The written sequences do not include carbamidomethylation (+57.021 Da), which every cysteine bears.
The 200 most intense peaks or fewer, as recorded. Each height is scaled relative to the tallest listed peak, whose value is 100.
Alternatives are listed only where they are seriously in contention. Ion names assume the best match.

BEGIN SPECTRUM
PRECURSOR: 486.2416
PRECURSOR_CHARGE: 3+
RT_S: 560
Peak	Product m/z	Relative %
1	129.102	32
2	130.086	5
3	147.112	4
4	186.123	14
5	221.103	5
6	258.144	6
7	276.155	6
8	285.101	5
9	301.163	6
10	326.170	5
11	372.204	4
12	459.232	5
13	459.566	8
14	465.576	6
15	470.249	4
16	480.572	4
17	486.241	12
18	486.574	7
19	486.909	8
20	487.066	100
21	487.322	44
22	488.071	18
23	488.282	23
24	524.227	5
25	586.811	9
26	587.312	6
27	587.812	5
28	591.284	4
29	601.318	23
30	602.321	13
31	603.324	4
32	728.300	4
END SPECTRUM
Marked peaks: 147.11: y1 +K, 276.16: y2 +E, 601.32: y5 +PVE, 301.16: y5(2+), 586.81: y11(2+), 285.10: b2 +M(ox)H, 728.30: b7, 591.28: b11(2+), 129.10: y1-H2O, 130.09: y1-NH3, 258.14: y2-H2O, 221.10: b2-CH4SO, 524.23: b5-H2O, 486.24: prec(3+), 186.12: internal GK, 326.17: internal PVE, 486.57: prec(3+) M+1, 486.91: prec(3+) M+2, 587.31: y11(2+) M+1, 587.81: y11(2+) M+2, 602.32: y5 M+1, 603.32: y5 M+2
Proposed peptides:
1. M(ox)HGSIEGKPVEEK (90%)
Modified residues: oxidation on M1 | Elemental formula: C61H101N17O22S | Calculated mass: 1455.7028 Da | Precursor error: +0.1 ppm | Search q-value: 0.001 | Neutral mass: 1455.703 Da | Order taken from the database: M1-H2, G3-G7, P9-E11

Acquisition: Metaproteomic analysis of biological traces recovered from historical garments to identify proteins from humans, microbes and other organisms. Thirteen textile samples were analysed. Experimental condition: material: biological traces on historical clothing; extract: SDS-PAGE single band, trypsin digest. Protease: trypsin. MS used: Orbitrap Astral.